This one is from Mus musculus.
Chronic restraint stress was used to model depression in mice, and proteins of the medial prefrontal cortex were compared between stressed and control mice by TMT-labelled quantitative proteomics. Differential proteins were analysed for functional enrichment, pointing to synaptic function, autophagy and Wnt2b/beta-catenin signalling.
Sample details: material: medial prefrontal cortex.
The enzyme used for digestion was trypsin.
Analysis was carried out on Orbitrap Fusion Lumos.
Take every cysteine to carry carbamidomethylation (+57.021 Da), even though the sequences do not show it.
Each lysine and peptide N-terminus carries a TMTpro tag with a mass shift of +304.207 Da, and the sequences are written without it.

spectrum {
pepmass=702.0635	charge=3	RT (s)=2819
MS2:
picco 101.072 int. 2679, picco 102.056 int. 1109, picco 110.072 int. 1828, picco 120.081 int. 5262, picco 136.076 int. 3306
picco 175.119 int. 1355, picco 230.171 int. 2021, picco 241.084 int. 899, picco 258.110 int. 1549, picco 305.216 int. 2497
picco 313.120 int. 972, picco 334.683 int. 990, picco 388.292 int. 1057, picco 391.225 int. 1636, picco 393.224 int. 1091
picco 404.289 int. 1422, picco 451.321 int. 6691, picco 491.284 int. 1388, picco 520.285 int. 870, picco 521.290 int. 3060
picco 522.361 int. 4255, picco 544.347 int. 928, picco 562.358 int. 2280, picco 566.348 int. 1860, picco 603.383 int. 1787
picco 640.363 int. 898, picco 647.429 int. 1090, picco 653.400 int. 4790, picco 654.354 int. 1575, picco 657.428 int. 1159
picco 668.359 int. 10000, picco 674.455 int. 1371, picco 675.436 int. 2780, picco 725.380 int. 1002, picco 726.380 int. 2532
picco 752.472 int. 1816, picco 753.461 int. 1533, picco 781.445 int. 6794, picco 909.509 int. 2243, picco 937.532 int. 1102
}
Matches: {"SEFLQESNLVMAK": "99%"}
Modifications: only the fixed ones
Mass error: +7.4 ppm
Bond coverage: 8 of 12
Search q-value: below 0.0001
Residues whose order the peaks leave open: S1-E2, E6-L9
Labelled peaks: 101.072 (Q immonium), 102.056 (E immonium), 120.081 (F immonium), 258.110 (internal-QE), 305.216 (whole tag), 451.321 (y1), 521.290 (b2), 522.361 (y2), 640.363 (a3), 653.400 (y3), 668.359 (b3), 752.472 (y4), 781.445 (b4), 909.509 (b5)
Another precursor seems to contribute: VASLFDSNQICDK (3+, m/z 702.38): 562.358 (b3), 566.348 (y2), 675.436 (b4), 726.380 (y3), 937.532 (b6)